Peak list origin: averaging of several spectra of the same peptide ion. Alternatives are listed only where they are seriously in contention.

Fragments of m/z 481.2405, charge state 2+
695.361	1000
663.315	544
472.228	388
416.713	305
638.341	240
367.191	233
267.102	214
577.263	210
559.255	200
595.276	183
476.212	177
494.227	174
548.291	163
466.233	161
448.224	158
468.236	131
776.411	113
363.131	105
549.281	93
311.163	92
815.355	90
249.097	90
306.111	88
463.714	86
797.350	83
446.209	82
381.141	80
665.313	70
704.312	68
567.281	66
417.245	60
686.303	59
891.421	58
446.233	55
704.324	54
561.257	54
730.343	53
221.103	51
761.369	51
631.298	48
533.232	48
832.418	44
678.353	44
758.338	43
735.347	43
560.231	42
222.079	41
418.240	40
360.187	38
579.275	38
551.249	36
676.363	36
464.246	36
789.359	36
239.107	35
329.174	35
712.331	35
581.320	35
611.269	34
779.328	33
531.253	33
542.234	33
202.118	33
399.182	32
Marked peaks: y3 +YGK = 367.191, y4 +T = 468.236, y5 +L = 581.320, y6 +G = 638.341, y7 +G = 695.361, y8 +H = 832.418, y8++ = 416.713, b2 +EH = 267.102, b4 +GG = 381.141, b5 +L = 494.227, b6 +T = 595.276, b7 +Y = 758.338, b8 +G = 815.355, y6-NH3++ = 311.163, b2-H2O = 249.097, b3-H2O = 306.111, b4-H2O = 363.131, b5-H2O = 476.212, b6-H2O = 577.263, b8-H2O = 797.350, a2 = 239.107, a5 = 466.233, a6 = 567.281, a7 = 730.343, p-H2O++ = 472.228, internal-GGLT = 329.174
Assignment: EHGGLTYGK
Reliability: near certain
Mods: none
Molecular formula: C42H64N12O14
Explained intensity: 61%
Backbone bonds with an ion: 8 of 8
Residues whose order the peaks leave open: none

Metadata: Organism(s): Zea mays. The technique used to fragment the peptides was CID.